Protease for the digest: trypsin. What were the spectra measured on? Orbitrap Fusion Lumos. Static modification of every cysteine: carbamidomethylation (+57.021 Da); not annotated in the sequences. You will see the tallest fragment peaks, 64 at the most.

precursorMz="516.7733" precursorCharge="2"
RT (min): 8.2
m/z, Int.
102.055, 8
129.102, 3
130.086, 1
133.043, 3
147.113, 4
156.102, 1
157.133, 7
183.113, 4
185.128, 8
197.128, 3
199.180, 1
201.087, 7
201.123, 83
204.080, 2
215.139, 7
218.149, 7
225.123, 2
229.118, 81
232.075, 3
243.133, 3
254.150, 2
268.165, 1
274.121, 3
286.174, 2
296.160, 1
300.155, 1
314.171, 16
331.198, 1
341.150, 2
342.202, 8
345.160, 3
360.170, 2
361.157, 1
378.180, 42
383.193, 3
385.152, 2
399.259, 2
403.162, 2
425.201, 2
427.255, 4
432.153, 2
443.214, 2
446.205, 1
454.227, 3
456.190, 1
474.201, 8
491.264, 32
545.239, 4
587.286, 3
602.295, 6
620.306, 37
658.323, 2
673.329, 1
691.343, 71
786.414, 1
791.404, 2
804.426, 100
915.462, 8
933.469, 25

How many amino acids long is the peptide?
Length: 9 residues.

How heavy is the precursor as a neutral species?
Result 1031.532 Da; calc: (m/z − 1.00728) × 2.

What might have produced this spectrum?
VELAEICAK
Match confidence: 99%

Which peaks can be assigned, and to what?
ion	m/z
immonium E	102.055
y1-H2O	129.102
y1-NH3	130.086
immonium C(cam)	133.043
y1	147.113
internal-LA-CO	157.133
internal-LA	185.128
internal-AE	201.087
a2	201.123
internal-CA-CO	204.080
internal-EL-CO	215.139
y2	218.149
internal-EL-H2O	225.123
b2	229.118
internal-CA	232.075
internal-EL	243.133
internal-IC	274.121
internal-ELA-H2O	296.160
internal-ELA	314.171
b3	342.202
internal-ICA	345.160
y3-H2O	360.170
y3-NH3	361.157
y3	378.180
internal-EIC-H2O	385.152
internal-EIC	403.162
internal-LAEI	427.255
internal-ELAE	443.214
internal-AEIC	474.201
y4	491.264
y5-H2O	602.295
y5	620.306
y6-H2O	673.329
y6	691.343
y7-H2O	786.414
y7	804.426
y8-H2O	915.462
y8	933.469